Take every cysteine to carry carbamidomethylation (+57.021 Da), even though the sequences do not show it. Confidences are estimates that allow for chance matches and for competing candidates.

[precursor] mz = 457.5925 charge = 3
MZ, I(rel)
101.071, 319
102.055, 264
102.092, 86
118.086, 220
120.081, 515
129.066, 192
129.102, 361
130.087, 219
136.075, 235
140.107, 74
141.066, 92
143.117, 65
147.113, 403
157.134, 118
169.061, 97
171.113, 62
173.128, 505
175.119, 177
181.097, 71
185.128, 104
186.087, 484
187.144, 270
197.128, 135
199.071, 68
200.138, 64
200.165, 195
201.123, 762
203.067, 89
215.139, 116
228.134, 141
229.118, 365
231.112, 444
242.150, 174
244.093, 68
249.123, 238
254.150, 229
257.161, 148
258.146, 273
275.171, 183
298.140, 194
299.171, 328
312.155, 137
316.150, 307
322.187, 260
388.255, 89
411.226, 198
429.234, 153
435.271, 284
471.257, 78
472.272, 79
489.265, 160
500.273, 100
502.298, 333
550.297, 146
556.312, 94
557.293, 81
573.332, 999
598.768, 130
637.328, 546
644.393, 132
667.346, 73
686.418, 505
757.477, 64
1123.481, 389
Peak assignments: imm Q = 101.071, imm E = 102.055, y_1-H2O = 129.102, y_1-NH3 = 130.087, y_1 = 147.113, a_2 = 201.123, b_2 = 229.118, internal LAG = 242.150, y_2-H2O = 257.161, y_2-NH3 = 258.146, y_2 = 275.171, b_3-H2O = 298.140, internal GQL = 299.171, b_3 = 316.150, y_3 = 388.255, b_4-H2O = 411.226, b_4 = 429.234, b_5 = 500.273, y_4 = 502.298, y_5-NH3 = 556.312, b_6 = 557.293, y_5 = 573.332, b_7-H2O = 667.346, y_6 = 686.418
First choice: VESLAGQLANLQK
Conf.: very strong
Mods: none
Elemental formula: C59H103N17O20
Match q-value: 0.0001
Protein match: Lamin-B1 isoform X1 (lmnb1, A0AC58GIK1)
Protein positions: 301-313
Taxon: Danio rerio
Neutral mass: 1369.756 Da

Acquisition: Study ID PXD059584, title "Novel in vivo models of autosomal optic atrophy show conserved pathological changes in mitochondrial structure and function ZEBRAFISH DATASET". The sample derives from Danio rerio. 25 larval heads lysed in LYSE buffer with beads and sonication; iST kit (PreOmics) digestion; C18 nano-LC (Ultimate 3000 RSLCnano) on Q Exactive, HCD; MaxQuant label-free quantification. Sample details: material: larval heads. Enzymatic digestion was performed using trypsin. Spectra were acquired on Q Exactive. Note that fragments of known charge are reported as if singly charged.